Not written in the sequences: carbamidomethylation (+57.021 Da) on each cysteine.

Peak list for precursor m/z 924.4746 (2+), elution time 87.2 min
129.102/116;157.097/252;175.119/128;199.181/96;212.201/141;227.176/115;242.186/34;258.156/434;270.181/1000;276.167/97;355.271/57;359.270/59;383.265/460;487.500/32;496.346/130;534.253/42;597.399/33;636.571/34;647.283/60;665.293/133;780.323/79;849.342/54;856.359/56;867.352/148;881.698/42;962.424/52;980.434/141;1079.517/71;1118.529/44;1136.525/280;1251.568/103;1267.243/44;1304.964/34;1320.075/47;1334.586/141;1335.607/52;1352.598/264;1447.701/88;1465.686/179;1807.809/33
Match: [Carbamyl]-LLIITDGVISDMEETR
Assignment confidence: 99%
Runners-up: nothing close
Modifications: carbamylation on the N-terminus | Calculated monoisotopic mass: 1846.9346 Da | Error: +0.0 ppm | Explained intensity: 84% | Cleavages seen: 13 of 15 | Protein: Copine-2 (CPNE2, Q96FN4) | Position in protein: 439-454 | Neutral mass: 1846.935 Da | Order not shown by the fragments: G7-V8
Peak identities: 175.119 y1, 276.167 y2, 534.253 y4, 665.293 y5, 780.323 y6, 867.352 y7, 980.434 y8, 1136.525 y10, 1352.598 y12, 1465.686 y13, 157.097 b1, 270.181 b2, 383.265 b3, 496.346 b4, 597.399 b5, 258.156 y2-H2O, 647.283 y5-H2O, 849.342 y7-H2O, 962.424 y8-H2O, 1334.586 y12-H2O, 129.102 a1, 242.186 a2, 355.271 a3, 199.181 int. LI-CO, 227.176 int. LI

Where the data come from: The sample comes from Homo sapiens. Recorded for this sample: clinical group: histologically normal; time: adult; material: monocytes; extract: basic reversed-phase peptide fractionation; method: basic reversed-phase fractionation, LTQ Orbitrap Elite; fraction: 24. Note that fragmentation was by HCD.